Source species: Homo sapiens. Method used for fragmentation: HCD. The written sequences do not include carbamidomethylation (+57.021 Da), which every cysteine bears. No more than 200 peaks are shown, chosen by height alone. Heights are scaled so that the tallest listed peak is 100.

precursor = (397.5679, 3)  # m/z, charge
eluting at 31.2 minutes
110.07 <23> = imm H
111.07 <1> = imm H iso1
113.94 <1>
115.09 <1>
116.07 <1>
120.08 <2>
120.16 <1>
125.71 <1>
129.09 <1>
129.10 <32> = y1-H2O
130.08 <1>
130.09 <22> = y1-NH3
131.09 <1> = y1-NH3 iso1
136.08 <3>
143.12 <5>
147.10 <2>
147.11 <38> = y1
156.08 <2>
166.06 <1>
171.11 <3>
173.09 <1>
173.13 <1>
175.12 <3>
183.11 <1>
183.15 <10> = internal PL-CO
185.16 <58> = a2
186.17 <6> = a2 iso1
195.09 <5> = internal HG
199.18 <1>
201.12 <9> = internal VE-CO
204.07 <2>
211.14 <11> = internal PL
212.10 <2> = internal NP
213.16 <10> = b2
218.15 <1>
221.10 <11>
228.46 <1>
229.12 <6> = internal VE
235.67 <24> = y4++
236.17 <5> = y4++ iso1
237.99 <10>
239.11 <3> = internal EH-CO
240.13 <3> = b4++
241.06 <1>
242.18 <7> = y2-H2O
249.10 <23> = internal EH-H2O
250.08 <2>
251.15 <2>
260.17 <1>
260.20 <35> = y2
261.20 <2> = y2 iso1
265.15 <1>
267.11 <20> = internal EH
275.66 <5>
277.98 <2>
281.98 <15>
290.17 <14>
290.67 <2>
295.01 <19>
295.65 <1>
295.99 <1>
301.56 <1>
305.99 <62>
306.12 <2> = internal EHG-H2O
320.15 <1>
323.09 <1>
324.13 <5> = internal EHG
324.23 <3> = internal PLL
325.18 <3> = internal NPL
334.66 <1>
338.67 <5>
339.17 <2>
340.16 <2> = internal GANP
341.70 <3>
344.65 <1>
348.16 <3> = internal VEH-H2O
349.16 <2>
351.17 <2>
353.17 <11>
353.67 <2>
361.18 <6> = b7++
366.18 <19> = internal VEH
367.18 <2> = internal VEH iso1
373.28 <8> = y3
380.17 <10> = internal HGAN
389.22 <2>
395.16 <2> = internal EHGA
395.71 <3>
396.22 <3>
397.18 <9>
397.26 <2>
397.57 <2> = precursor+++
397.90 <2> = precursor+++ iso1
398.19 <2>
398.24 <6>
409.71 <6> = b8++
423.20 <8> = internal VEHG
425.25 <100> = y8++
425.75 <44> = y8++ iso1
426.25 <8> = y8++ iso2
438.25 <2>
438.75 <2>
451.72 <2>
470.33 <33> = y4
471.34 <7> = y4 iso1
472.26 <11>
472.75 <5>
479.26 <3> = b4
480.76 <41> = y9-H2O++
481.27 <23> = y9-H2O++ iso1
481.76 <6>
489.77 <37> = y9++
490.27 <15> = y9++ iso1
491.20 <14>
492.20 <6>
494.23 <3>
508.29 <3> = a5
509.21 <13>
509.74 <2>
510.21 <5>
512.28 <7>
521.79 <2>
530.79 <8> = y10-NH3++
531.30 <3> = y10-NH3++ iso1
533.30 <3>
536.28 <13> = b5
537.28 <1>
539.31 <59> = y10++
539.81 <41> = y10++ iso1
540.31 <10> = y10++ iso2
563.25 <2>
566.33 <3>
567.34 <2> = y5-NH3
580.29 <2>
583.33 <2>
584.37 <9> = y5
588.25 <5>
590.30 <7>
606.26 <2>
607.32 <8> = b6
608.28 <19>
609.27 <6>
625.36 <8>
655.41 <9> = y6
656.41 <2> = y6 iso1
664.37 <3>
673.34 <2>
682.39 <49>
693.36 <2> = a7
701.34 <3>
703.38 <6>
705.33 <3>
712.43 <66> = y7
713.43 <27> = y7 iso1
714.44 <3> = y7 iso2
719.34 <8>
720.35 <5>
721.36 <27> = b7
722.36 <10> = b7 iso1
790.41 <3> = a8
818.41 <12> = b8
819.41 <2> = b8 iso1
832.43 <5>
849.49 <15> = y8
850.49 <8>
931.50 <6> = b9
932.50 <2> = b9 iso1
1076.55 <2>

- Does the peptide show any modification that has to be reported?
  Nope.

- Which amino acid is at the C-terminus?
  K, that is, lysine.

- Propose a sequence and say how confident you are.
  LVEHGANPLLK (very strong)

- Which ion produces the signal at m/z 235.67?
  What appears at m/z 235.67 is y4++, namely the last 4 residues (PLLK), charge 2+.